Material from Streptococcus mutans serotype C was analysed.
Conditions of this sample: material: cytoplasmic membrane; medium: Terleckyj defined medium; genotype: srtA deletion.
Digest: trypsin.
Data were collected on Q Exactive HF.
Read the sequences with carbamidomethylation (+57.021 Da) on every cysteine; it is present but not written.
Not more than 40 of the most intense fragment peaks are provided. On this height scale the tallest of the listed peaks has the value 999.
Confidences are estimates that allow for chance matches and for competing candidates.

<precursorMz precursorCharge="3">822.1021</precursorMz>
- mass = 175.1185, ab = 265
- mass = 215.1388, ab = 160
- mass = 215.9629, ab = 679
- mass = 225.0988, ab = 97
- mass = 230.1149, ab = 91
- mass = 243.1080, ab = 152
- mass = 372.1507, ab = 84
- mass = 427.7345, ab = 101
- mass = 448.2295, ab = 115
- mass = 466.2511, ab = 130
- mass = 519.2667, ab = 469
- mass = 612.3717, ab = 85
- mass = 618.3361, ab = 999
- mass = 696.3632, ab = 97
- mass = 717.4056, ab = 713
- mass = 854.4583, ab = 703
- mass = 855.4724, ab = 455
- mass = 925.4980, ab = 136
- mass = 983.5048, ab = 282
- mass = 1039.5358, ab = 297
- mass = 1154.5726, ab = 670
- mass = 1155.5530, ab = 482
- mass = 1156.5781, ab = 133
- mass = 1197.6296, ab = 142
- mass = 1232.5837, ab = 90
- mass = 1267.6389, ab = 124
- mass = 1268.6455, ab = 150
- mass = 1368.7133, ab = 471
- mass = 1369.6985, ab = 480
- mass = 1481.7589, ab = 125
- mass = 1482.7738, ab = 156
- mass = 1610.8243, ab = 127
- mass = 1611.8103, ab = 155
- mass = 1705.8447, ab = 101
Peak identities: y1 at 175.1185, y3 at 448.2295, y4 at 519.2667, y5 at 618.3361, y6 at 717.4056, y8 at 925.4980, y9 at 1039.5358, y10 at 1154.5726, y11 at 1267.6389, y12 at 1368.7133, y13 at 1481.7589, b5 at 612.3717, b7 at 854.4583, b7^2+ at 427.7345, b8 at 983.5048, b10 at 1197.6296, b14 at 1610.8243, int(IT) at 215.1388, int(QN) at 243.1080, int(NQE) at 372.1507, y11 13C at 1268.6455, y13 13C at 1482.7738
ID: KIELQNQEITIDNAHVVAWSR, 99%
Mods: none | Molecular formula: C108H174N32O34 | Theoretical neutral mass: 2463.2870 Da | Mass error: -1.0 ppm | Matched intensity: 69% | Backbone bonds with an ion: 14 of 20 | Stretches of unproven order: K1-Q5, N6-Q7, W19-S20